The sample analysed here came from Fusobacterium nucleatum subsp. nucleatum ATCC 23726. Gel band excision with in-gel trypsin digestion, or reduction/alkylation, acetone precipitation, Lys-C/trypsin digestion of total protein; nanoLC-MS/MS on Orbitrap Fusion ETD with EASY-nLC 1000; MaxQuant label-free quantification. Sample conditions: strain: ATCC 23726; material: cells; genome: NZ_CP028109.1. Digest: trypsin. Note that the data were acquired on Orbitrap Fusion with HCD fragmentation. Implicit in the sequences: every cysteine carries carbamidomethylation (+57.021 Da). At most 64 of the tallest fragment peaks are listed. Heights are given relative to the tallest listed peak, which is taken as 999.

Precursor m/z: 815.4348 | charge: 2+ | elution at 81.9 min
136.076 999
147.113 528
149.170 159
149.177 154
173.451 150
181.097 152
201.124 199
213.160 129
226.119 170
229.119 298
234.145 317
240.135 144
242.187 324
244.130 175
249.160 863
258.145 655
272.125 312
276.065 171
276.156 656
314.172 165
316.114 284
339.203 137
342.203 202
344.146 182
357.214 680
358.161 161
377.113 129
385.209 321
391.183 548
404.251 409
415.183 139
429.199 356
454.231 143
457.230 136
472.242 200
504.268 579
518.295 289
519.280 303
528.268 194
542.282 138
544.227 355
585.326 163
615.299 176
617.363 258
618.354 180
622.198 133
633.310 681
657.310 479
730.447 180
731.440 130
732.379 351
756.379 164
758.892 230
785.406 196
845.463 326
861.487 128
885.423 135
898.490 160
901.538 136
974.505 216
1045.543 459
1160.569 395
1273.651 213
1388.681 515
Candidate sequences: {"IKDLDAELVEIDEK": "99%"}
Mods: none
Formula: C71H120N16O27
Precursor mass error: +2.6 ppm
Source protein: Serine--tRNA ligase (serS, Q8RH11)
Position in protein: 82-95
Order taken from the database: none
Labelled peaks: {"147.113": "y1", "201.124": "internal DL-CO", "213.160": "internal LV", "229.119": "internal DL", "242.187": "b2", "244.130": "internal KD", "258.145": "y2-H2O", "276.156": "y2", "314.172": "internal AEL", "316.114": "internal DAE", "339.203": "b3-H2O", "342.203": "internal ELV", "344.146": "internal DLD", "357.214": "b3", "358.161": "internal EID", "391.183": "y3", "415.183": "internal DLDA", "429.199": "internal LDAE", "457.230": "internal VEID", "472.242": "internal KDLD", "504.268": "y4", "585.326": "b5", "615.299": "y5-H2O", "633.310": "y5", "732.379": "y6", "758.892": "y13^2", "785.406": "b7", "845.463": "y7", "898.490": "b8", "974.505": "y8", "1045.543": "y9", "1160.569": "y10", "1273.651": "y11", "1388.681": "y12"}